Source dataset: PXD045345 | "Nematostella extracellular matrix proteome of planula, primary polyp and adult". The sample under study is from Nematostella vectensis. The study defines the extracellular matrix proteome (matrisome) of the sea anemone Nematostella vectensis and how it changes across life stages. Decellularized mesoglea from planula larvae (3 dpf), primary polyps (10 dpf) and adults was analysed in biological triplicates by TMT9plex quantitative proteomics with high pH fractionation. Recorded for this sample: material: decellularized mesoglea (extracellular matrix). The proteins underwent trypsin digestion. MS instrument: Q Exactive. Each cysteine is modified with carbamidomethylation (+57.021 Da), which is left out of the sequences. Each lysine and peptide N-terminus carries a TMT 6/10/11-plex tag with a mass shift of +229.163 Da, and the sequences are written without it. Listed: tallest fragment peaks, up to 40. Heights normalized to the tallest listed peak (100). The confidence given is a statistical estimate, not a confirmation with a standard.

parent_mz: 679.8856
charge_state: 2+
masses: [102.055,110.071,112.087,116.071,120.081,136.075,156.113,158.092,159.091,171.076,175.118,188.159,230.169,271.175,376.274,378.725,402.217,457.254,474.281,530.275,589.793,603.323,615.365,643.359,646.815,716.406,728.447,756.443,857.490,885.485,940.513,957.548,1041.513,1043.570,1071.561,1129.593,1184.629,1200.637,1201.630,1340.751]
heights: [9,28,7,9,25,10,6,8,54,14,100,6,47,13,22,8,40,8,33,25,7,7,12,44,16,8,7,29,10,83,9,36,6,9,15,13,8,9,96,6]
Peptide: GDQLIEWLR
Confidence: 0.99
Chemical formula: C59[13C]4H100N15[15N]O17
Monoisotopic mass: 1357.7557 Da
Error: +0.7 ppm
Backbone bonds with an ion: 7 of 8
Neutral mass: 1357.757 Da
Residues whose order the peaks leave open: G1-D2
Fragment assignments: y1+ 175.12, y3+ 474.28, y4+ 603.32, y5+ 716.41, y7+ 957.55, b2+ 402.22, b3+ 530.28, b4+ 643.36, b5+ 756.44, b6+ 885.49, b7+ 1071.56, y1-NH3+ 158.09, y2-NH3+ 271.18, y3-NH3+ 457.25, y7-NH3+ 940.51, a4+ 615.37, a5+ 728.45, a6+ 857.49, a7+ 1043.57, Imm-E 102.06, Imm-R-NH3 112.09, Imm-W 159.09, whole tag 230.17